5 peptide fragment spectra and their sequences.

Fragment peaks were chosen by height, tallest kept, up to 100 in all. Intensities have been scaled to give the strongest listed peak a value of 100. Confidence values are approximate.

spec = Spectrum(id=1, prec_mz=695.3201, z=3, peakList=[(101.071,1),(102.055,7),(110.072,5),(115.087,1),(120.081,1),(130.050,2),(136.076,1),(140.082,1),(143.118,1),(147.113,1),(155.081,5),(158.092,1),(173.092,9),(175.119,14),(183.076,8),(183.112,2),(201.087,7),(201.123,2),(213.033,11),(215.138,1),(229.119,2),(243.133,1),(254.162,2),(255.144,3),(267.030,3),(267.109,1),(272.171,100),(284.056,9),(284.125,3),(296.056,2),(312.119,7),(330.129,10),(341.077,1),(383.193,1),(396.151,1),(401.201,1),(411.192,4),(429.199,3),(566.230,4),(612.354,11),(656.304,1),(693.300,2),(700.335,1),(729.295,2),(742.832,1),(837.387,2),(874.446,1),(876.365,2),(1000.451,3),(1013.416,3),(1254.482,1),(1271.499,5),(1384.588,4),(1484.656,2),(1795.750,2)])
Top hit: EAEVIEEHFYHQQGDPR
Estimated confidence: 99%
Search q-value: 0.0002; Order taken from the database: E1-A2, I5-F9, Y10-H11, Q12-D15
Labelled peaks:
ion	m/z
imm(Q)	101.071
a1	102.055
imm(H)	110.072
imm(F)	120.081
imm(Y)	136.076
y1-NH3	158.092
a2	173.092
y1	175.119
b2-H2O	183.076
b2	201.087
int(EV-CO)	201.123
int(IE-CO)	215.138
int(EV)	229.119
int(IE)	243.133
y2-H2O	254.162
y2-NH3	255.144
int(EH)	267.109
y2	272.171
b3-H2O	312.119
b3	330.129
int(EEH)	396.151
a4	401.201
b4	429.199
y6	700.335
y8	1000.451
b15-NH3	1795.750

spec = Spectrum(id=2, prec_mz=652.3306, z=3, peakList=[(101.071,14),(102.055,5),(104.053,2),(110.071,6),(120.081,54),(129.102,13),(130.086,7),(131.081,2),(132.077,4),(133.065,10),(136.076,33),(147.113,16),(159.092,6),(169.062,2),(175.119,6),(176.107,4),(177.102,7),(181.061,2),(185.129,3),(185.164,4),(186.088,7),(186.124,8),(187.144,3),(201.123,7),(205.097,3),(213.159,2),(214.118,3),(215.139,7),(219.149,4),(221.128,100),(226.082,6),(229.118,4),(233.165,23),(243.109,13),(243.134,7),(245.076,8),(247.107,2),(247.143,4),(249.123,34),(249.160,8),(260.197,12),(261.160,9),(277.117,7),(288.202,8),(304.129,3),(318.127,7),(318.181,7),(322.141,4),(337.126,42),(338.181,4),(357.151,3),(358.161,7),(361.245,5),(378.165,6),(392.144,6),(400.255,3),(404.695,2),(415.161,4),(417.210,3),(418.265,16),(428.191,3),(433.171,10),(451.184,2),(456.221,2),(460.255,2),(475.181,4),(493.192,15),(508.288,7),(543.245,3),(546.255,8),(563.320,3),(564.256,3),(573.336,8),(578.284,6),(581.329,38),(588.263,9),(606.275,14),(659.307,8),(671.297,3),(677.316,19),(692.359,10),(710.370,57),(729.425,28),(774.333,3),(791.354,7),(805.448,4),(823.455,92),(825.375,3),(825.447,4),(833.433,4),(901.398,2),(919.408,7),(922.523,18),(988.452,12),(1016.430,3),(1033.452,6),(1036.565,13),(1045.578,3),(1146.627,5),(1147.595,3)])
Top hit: TFEDLANQNVIEYGTIK
Estimated confidence: 99%
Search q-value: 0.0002; Order taken from the database: T1-F2
Labelled peaks:
ion	m/z
imm(Q)	101.071
imm(E)	102.055
imm(F)	120.081
y1-H2O	129.102
y1-NH3	130.086
imm(Y)	136.076
y1	147.113
int(LA)	185.129
int(VI-CO)	185.164
int(AN)	186.088
int(NV-CO)	186.124
int(TI-CO)	187.144
y4-NH3++	201.123
int(VI)	213.159
int(NV)	214.118
int(TI)	215.139
a2	221.128
int(DL)	229.118
int(NQ)	243.109
int(IE)	243.134
int(ED)	245.076
b2	249.123
y2	260.197
int(FE)	277.117
int(YGT-H2O)	304.129
int(YGT)	322.141
int(NQN)	357.151
int(EDL)	358.161
y3	361.245
b3	378.165
int(FED)	392.144
y4-H2O	400.255
y4	418.265
int(ANQN)	428.191
int(EYGT)	451.184
int(NQNV)	456.221
b4-H2O	475.181
b4	493.192
y5-H2O	563.320
a5	578.284
y5	581.329
b5-H2O	588.263
b5	606.275
b6-H2O	659.307
b6	677.316
y6-H2O	692.359
y6	710.370
b7-NH3	774.333
b7	791.354
y7-H2O	805.448
y7	823.455
b8-H2O	901.398
b8	919.408
y8	922.523
b9-NH3	1016.430
b9	1033.452
y9	1036.565
y10-NH3	1147.595

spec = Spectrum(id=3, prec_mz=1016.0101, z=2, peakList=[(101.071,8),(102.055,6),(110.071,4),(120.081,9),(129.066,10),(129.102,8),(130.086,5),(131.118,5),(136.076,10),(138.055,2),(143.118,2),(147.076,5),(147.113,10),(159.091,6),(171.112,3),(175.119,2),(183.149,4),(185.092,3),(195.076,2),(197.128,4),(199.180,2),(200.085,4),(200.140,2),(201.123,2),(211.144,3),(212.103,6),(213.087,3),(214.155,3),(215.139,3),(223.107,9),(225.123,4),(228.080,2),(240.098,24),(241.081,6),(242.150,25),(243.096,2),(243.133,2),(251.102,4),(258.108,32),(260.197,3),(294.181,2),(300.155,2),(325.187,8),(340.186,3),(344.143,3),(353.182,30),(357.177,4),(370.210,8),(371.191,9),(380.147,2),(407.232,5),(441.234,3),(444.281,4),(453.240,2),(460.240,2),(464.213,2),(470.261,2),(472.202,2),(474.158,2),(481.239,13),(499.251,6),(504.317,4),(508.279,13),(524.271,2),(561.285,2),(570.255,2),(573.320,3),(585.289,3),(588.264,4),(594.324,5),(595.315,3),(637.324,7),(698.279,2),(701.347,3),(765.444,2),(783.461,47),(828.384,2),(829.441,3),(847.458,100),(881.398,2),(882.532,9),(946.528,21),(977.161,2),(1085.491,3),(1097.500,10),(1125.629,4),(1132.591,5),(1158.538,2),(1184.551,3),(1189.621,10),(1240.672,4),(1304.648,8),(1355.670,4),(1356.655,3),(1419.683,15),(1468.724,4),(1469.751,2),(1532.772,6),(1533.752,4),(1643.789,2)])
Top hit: EQLQLDDGWVPLETM[+15.9949]LK
Estimated confidence: 99%
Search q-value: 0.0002; Order taken from the database: E1-Q2, G8-W9, P11-L12
Labelled peaks:
ion	m/z
imm(Q)	101.071
a1	102.055
y1-H2O	129.102
y1-NH3	130.086
y1	147.113
imm(W)	159.091
int(PL-CO)	183.149
int(VP)	197.128
int(PL)	211.144
int(QL-CO)	214.155
int(LE-CO)	215.139
int(LE-H2O)	225.123
b2-H2O	240.098
b2-NH3	241.081
int(QL)	242.150
int(LE)	243.133
b2	258.108
y2	260.197
int(PLE)	340.186
int(LDD)	344.143
b3-H2O	353.182
int(QLD)	357.177
int(QLQ)	370.210
b3	371.191
y3	407.232
int(PLET)	441.234
y4-CH4SO	444.281
int(LQLD)	470.261
int(QLDD)	472.202
b4-H2O	481.239
b4	499.251
y4	508.279
y5-CH4SO	573.320
b5-H2O	594.324
y10++	595.315
y5	637.324
y12-H2O++	701.347
y7-CH4SO	783.461
y7-H2O	829.441
y7	847.458
b8-H2O	881.398
y8-CH4SO	882.532
y8	946.528
b9	1085.491
y10-CH4SO	1125.629
b10	1184.551
y10	1189.621
y11	1304.648
y12	1419.683
y13	1532.772
y14-NH3	1643.789

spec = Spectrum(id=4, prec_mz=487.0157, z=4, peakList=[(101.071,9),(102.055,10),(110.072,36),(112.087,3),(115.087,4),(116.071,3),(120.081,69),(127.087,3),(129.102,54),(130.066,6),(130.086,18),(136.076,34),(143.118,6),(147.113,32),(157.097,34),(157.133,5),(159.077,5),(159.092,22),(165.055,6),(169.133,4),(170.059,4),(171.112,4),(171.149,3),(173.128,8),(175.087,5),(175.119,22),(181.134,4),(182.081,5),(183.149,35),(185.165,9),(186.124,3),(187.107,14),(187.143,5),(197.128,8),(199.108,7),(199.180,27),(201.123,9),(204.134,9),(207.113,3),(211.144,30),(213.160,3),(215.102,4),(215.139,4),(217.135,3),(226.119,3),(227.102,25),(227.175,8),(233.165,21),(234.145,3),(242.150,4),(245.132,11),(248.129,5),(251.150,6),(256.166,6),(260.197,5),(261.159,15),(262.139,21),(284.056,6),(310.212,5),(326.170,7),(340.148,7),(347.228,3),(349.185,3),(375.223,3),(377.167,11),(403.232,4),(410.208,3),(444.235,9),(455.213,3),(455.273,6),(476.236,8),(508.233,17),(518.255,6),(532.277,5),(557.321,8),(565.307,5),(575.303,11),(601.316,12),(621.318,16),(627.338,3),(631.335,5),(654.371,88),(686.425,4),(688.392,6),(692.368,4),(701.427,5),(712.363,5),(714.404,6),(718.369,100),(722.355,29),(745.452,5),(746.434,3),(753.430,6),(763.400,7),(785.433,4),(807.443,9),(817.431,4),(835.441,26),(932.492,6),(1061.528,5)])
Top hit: GHRIEEIPEVPLVVDDK
Estimated confidence: 99%
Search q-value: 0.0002; Order taken from the database: G1-E6
Labelled peaks:
ion	m/z
imm(E)	102.055
imm(H)	110.072
imm(R-NH3)	112.087
y1-H2O	129.102
y1-NH3	130.086
y1	147.113
y2	262.139
y3	377.167
y4	476.236
y5	575.303
y6	688.392
b6	722.355
y7	785.433
a7	807.443
b7-H2O	817.431
b7	835.441
b8	932.492
b9	1061.528

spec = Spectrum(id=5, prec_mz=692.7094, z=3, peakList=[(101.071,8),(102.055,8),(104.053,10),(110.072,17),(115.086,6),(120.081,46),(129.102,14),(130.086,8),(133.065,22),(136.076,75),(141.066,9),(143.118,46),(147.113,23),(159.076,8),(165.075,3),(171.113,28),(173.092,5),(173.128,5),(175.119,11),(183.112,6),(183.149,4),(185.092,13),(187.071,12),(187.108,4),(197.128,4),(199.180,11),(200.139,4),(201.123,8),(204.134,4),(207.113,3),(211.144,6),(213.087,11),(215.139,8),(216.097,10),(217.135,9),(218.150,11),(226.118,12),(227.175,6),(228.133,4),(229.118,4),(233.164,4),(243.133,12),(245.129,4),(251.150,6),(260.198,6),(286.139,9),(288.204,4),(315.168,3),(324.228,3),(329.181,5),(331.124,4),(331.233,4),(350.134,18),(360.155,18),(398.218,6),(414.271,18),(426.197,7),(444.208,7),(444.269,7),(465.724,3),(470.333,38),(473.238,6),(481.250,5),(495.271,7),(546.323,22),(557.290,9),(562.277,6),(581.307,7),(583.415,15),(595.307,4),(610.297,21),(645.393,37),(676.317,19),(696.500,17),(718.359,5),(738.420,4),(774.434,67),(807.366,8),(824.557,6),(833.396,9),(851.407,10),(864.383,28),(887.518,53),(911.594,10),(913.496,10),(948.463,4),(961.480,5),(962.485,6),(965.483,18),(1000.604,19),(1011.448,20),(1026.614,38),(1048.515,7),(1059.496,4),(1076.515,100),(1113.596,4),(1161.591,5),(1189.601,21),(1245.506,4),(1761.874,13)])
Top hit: DPFIHPGSPQIIEVTNIAK
Estimated confidence: 99%
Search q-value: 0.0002; Order taken from the database: D1-P2, P6-S8, T15-N16
Labelled peaks:
ion	m/z
imm(Q)	101.071
imm(E)	102.055
imm(H)	110.072
imm(F)	120.081
y1-H2O	129.102
y1-NH3	130.086
y1	147.113
a2	185.092
int(II-CO)	199.180
y2-H2O	200.139
y2-NH3	201.123
b2	213.087
int(IE-CO)	215.139
int(TN)	216.097
int(PF-CO)	217.135
y2	218.150
int(PQ)	226.118
int(II)	227.175
int(NI)	228.133
int(EV)	229.118
int(IE)	243.133
int(PF)	245.129
int(IH)	251.150
int(VTN)	315.168
int(TNI)	329.181
y3	331.233
b3	360.155
int(FIH)	398.218
int(EVTN)	444.208
y8++	444.269
b9-H2O++	465.724
b4	473.238
int(PFIH)	495.271
y5	546.323
b11++	595.307
b5	610.297
y6	645.393
y7	774.434
b8-H2O	833.396
b8	851.407
y8	887.518
b9	948.463
y9	1000.604
a10	1048.515
b10-NH3	1059.496
b10	1076.515
b11	1189.601

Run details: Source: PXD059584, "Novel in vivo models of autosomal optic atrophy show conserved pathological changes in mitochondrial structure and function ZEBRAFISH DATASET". Derived from Danio rerio. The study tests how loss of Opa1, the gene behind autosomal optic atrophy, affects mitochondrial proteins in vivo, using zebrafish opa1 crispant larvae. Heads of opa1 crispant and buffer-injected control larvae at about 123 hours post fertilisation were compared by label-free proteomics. 25 larval heads lysed in LYSE buffer with beads and sonication; iST kit (PreOmics) digestion; C18 nano-LC (Ultimate 3000 RSLCnano) on Q Exactive, HCD; MaxQuant label-free quantification. Sample conditions: material: larval heads. The protein sample was treated with trypsin for digestion. Measurements were performed with Q Exactive as the instrument. Processing: isotope clusters collapsed and converted to charge 1; other peaks left as measured.